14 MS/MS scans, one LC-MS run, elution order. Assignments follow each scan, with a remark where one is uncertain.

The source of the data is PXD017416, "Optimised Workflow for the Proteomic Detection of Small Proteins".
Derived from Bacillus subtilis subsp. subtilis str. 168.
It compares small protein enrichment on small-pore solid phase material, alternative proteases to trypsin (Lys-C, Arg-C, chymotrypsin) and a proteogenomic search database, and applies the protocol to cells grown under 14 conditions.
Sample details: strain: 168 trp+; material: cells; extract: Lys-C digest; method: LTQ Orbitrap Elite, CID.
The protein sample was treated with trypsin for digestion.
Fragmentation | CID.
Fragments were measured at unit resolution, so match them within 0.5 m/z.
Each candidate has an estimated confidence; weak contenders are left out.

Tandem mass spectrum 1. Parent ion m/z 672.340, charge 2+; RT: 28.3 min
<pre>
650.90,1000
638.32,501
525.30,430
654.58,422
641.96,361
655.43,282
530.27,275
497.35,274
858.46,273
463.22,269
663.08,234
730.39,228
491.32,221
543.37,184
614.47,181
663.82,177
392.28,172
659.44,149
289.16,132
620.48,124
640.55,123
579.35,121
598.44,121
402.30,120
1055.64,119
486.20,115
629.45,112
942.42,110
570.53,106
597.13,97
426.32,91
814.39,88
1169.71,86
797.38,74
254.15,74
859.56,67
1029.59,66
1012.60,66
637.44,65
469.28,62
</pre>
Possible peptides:
  DAQK[Carbamyl]QAEQLNR - 90%
Chemical formula: C53H90N20O21 | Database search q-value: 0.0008
Peak annotations:
- 289.16: y2
- 402.30: y3
- 469.28: b4-17
- 486.20: b4
- 530.27: y4
- 579.35: y9^2+
- 659.44: y5
- 730.39: y6
- 797.38: b7-17
- 814.39: b7
- 858.46: y7
- 859.56: y7 13C
- 942.42: b8
- 1012.60: y8-17
- 1029.59: y8
- 1055.64: b9
- 1169.71: b10

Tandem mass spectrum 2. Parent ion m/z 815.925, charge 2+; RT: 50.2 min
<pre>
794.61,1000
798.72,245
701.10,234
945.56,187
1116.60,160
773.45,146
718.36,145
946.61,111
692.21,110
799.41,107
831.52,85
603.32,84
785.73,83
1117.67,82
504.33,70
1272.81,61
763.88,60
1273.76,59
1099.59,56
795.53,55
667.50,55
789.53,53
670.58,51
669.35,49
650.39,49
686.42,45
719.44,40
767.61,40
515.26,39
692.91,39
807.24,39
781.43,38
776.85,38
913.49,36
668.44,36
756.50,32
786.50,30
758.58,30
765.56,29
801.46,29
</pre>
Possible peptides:
  TEQGVK[Carbamyl]NLDVNTAAK - 90%
Chemical formula: C67H115N21O26 | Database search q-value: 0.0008
Peak annotations:
- 504.33: y5
- 515.26: b5
- 603.32: y6
- 669.35: b6-17
- 686.42: b6
- 701.10: y13^2+
- 718.36: y7
- 719.44: y7 13C
- 765.56: y14^2+
- 831.52: y8
- 913.49: b8
- 945.56: y9
- 946.61: y9 13C
- 1116.60: y10
- 1117.67: y10 13C
- 1272.81: y12
- 1273.76: y12 13C

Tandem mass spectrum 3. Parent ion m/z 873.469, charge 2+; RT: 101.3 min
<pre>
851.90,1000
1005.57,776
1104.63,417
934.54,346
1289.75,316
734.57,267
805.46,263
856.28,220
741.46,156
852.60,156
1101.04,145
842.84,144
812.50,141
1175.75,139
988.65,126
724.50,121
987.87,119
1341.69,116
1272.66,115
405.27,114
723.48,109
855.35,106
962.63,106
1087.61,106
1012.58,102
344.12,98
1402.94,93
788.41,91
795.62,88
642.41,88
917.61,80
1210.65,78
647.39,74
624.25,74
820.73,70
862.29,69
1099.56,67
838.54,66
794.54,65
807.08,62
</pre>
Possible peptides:
  TELINAVAEASELSK[Carbamyl]K - 90%
Chemical formula: C74H128N20O28 | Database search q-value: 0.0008
Peak annotations:
- 344.12: b3
- 405.27: y3
- 624.25: b6-18
- 642.41: b6
- 647.39: y5
- 723.48: b7-18
- 724.50: b7-17
- 734.57: y6
- 741.46: b7
- 788.41: y7-17
- 794.54: b8-18
- 805.46: y7
- 812.50: b8
- 934.54: y8
- 1005.57: y9
- 1012.58: b10
- 1087.61: y10-17
- 1099.56: b11
- 1104.63: y10
- 1175.75: y11
- 1210.65: b12-18
- 1272.66: y12-17
- 1289.75: y12
- 1341.69: b13
- 1402.94: y13

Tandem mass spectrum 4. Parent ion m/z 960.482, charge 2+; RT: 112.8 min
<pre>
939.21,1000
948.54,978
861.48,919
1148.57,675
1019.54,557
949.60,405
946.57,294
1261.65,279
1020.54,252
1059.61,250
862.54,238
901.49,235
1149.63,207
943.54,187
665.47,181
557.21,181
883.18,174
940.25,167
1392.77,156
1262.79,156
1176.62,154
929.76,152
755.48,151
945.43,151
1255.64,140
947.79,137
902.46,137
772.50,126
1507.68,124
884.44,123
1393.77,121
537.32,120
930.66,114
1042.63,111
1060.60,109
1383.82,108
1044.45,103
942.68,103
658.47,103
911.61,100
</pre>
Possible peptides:
  GK[Carbamyl]ALDMLEASPVQGFDAK - 65%
  [Carbamyl]-GKALDMLEASPVQGFDAK - 20%
Peak annotations for the first candidate:
- 537.32: y5
- 665.47: y6
- 755.48: b7-17
- 772.50: b7
- 861.48: y8
- 862.54: y8 13C
- 884.44: b8-17
- 901.49: b8
- 902.46: b8 13C
- 948.54: y9
- 949.60: y9 13C
- 1019.54: y10
- 1020.54: y10 13C
- 1059.61: b10
- 1060.60: b10 13C
- 1148.57: y11
- 1149.63: y11 13C
- 1255.64: b12
- 1261.65: y12
- 1262.79: y12 13C
- 1383.82: b13
- 1392.77: y13
- 1393.77: y13 13C
- 1507.68: y14

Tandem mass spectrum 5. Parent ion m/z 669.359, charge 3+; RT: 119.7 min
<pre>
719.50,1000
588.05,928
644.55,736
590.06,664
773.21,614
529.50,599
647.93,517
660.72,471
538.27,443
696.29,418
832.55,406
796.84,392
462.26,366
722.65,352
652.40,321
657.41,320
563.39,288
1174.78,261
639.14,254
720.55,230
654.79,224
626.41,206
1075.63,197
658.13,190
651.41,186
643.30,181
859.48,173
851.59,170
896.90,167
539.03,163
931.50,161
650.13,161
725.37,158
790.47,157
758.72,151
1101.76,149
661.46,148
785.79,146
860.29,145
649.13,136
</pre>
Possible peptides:
  [Carbamyl]-AYLQELGTRVIGVTGSNGK - 35%
Peak annotations:
- 462.26: y5
- 529.50: b9-18^2+
- 538.27: b9^2+
- 563.39: y6
- 588.05: b10^2+
- 644.55: b11^2+
- 719.50: y8
- 720.55: y8 13C
- 722.65: b13^2+
- 773.21: b14^2+
- 790.47: a7
- 832.55: y9
- 931.50: y10
- 1075.63: b9
- 1174.78: b10

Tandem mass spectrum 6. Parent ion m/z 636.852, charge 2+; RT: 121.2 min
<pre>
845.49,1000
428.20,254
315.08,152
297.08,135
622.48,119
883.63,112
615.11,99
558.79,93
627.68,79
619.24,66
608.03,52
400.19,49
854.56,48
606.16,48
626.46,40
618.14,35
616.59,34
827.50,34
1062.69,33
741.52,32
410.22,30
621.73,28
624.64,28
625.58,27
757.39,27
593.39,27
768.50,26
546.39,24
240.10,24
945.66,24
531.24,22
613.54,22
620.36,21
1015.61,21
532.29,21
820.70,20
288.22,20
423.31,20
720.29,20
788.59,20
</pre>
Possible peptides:
  [Carbamyl]-ITGIPMANLATK - 40%
Peak annotations:
- 240.10: b2-18
- 297.08: b3-18
- 315.08: b3
- 400.19: a4
- 410.22: b4-18
- 423.31: y8^2+
- 428.20: b4
- 546.39: y5
- 558.79: y11^2+
- 827.50: y8-18
- 845.49: y8
- 1015.61: y10

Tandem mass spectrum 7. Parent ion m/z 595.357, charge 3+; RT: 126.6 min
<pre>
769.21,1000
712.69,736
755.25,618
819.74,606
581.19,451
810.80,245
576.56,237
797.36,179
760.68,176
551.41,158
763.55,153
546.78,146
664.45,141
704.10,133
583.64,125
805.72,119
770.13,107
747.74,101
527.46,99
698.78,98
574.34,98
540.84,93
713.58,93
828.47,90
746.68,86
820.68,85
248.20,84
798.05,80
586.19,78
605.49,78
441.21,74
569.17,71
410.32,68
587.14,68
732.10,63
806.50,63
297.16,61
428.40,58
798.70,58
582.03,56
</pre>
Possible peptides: no reliable match

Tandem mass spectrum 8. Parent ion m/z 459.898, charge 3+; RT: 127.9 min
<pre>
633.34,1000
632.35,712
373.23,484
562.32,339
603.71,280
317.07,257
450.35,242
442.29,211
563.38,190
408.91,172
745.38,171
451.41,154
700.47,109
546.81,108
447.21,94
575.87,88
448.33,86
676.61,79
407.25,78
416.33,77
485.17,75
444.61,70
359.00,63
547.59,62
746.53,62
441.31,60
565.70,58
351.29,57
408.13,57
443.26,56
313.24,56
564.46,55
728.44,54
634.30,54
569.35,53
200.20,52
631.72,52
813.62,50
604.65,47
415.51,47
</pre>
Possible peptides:
  [Carbamidomethyl]-GIEQFLADWNK - 70%
Peak annotations:
- 200.20: a2
- 317.07: y5^2+ or b5^2+
- 373.23: b6^2+
- 408.91: b7^2+
- 447.21: y3 or y7^2+
- 485.17: b4
- 562.32: y4
- 575.87: y9^2+
- 632.35: b5 or y10^2+
- 633.34: y5
- 634.30: y5 13C
- 745.38: b6

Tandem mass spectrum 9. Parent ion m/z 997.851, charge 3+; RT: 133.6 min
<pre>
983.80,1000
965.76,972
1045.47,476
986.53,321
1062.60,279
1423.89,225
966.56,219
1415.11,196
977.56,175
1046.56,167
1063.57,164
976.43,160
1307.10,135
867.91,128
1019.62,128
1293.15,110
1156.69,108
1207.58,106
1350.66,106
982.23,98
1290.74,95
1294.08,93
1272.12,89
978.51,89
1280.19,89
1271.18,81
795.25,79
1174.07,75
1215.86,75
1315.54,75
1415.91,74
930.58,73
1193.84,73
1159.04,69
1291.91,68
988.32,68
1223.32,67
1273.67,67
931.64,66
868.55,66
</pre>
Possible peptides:
  [Carbamyl]-AFERVISTDPMIFATIRPNNIQASEK - 30%
Peak annotations:
- 795.25: y14^2+
- 930.58: b8-17
- 965.76: y17^2+
- 1045.47: b18^2+
- 1062.60: b9
- 1063.57: b9 13C
- 1156.69: y10
- 1159.04: b20^2+
- 1215.86: b21^2+
- 1223.32: y22^2+
- 1273.67: b11-17
- 1290.74: b11
- 1291.91: b11 13C
- 1315.54: b23^2+

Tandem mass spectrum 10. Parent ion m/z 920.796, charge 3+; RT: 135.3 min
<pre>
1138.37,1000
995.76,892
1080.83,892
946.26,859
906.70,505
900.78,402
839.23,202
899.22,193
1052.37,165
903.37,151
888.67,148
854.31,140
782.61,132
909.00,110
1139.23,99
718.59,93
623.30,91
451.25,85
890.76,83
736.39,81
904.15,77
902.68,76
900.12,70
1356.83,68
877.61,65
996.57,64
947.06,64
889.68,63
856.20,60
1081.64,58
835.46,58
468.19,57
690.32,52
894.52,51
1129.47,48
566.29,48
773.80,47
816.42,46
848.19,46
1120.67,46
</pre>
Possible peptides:
  [Carbamyl]-EANKDGLVDVLQGEYNLLNREAEK - 30%
  EANK[Carbamyl]DGLVDVLQGEYNLLNREAEK - 5%
Peak annotations for the first candidate:
- 468.19: b4-18
- 718.59: y12^2+
- 782.61: y13^2+
- 839.23: y14^2+
- 888.67: y15^2+
- 946.26: y16^2+
- 995.76: y17^2+
- 1052.37: y18^2+
- 1080.83: y19^2+
- 1138.37: y20^2+

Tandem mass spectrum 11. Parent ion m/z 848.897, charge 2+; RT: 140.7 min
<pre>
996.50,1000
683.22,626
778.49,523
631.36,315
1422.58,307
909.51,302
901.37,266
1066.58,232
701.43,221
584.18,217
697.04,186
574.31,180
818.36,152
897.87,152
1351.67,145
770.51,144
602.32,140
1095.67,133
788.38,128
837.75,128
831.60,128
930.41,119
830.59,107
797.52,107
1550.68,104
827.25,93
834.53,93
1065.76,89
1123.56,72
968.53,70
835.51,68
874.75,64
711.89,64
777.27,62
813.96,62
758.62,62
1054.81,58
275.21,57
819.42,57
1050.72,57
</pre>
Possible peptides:
  [Carbamyl]-NVEDTVSMFGDIAGAK - 85%
Chemical formula: C71H113N19O27S | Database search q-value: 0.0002
Peak annotations:
- 275.21: y3
- 574.31: y6 or a5
- 584.18: b5-18
- 602.32: b5
- 631.36: y7
- 683.22: b6-18
- 701.43: b6
- 711.89: y14-18^2+
- 770.51: y15^2+ or b7-18
- 778.49: y8
- 788.38: b7
- 901.37: b8-18
- 909.51: y9
- 996.50: y10
- 1066.58: b9
- 1095.67: y11
- 1123.56: b10
- 1351.67: b12
- 1422.58: b13
- 1550.68: b15

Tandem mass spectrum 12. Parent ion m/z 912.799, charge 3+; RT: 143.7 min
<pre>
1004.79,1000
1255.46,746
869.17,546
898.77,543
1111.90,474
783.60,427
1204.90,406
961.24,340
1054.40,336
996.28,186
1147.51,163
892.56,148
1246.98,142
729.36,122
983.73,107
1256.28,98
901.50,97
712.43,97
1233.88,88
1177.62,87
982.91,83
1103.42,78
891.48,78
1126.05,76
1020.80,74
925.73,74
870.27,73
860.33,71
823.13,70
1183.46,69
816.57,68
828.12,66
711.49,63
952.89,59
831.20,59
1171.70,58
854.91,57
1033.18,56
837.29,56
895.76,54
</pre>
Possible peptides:
  NLTDADVSALK[Carbamyl]PFAFIDEADISGRK - 90%
Chemical formula: C120H190N32O41 | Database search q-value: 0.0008
Peak annotations:
- 712.43: b7-17
- 729.36: b7
- 783.60: y14^2+
- 816.57: b8
- 869.17: y15^2+
- 925.73: y16^2+
- 961.24: y17^2+
- 996.28: b18^2+
- 1004.79: y18^2+
- 1054.40: y19^2+
- 1103.42: y10
- 1111.90: y20^2+
- 1147.51: y21^2+
- 1171.70: b11
- 1204.90: y22^2+
- 1255.46: y23^2+

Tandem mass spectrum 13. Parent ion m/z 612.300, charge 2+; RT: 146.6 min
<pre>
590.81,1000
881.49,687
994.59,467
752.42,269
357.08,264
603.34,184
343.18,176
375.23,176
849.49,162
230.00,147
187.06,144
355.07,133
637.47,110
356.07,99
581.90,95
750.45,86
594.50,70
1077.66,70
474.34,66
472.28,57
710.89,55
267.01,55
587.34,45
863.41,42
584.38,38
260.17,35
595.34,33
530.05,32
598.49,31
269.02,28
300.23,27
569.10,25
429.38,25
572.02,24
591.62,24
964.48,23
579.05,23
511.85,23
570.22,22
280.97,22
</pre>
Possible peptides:
  [Carbamyl]-WLEDYVDLK - 90%
Chemical formula: C57H82N12O18 | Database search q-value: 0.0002
Peak annotations:
- 230.00: b1
- 260.17: y2
- 343.18: b2
- 375.23: y3
- 472.28: b3
- 474.34: y4
- 587.34: b4
- 603.34: precursor-18^2+
- 637.47: y5
- 750.45: b5
- 752.42: y6
- 849.49: b6
- 863.41: y7-18
- 881.49: y7
- 964.48: b7
- 994.59: y8
- 1077.66: b8

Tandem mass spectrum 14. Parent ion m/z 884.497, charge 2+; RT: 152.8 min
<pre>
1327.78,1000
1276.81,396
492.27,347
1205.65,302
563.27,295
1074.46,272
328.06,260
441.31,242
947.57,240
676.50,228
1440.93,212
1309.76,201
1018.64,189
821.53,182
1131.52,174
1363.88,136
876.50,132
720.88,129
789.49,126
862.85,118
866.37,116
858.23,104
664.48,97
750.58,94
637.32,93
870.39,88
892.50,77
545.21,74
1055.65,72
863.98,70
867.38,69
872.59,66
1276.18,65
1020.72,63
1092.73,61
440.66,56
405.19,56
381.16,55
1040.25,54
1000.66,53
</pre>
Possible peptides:
  [Carbamyl]-NAVLPVIAASLLASEEK - 90%
Chemical formula: C78H134N20O26 | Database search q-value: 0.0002
Peak annotations:
- 328.06: b3
- 405.19: y3
- 441.31: b4
- 492.27: y4
- 545.21: y5-18
- 563.27: y5
- 637.32: b6
- 664.48: y13^2+
- 676.50: y6
- 720.88: y14^2+
- 750.58: b7
- 789.49: y7
- 821.53: b8
- 876.50: y8
- 892.50: b9
- 947.57: y9
- 1000.66: y10-18
- 1018.64: y10
- 1092.73: b11
- 1205.65: b12
- 1276.81: b13
- 1309.76: y13-18
- 1327.78: y13
- 1363.88: b14
- 1440.93: y14